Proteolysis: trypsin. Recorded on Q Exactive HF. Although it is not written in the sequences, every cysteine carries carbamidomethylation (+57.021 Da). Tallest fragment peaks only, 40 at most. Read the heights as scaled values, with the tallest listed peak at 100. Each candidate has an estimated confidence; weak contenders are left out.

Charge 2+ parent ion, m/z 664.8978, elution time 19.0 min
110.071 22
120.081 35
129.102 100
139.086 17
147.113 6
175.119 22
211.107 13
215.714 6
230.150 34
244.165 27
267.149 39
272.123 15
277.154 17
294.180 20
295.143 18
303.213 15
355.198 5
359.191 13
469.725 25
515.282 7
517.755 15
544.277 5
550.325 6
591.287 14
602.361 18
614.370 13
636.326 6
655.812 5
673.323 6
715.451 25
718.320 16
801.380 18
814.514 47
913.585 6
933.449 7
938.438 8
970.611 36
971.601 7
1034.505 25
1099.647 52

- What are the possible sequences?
  TKEGVVLAVEKR
Match confidence: near certain, 99%

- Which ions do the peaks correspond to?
  * 175.119 = y1
* 303.213 = y2
* 602.361 = y5
* 715.451 = y6
* 814.514 = y7
* 913.585 = y8
* 970.611 = y9
* 1099.647 = y10
* 550.325 = y10²⁺
* 614.370 = y11²⁺
* 230.150 = b2
* 359.191 = b3
* 515.282 = b5

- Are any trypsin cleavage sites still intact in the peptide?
  2 skipped, after K2 and K11.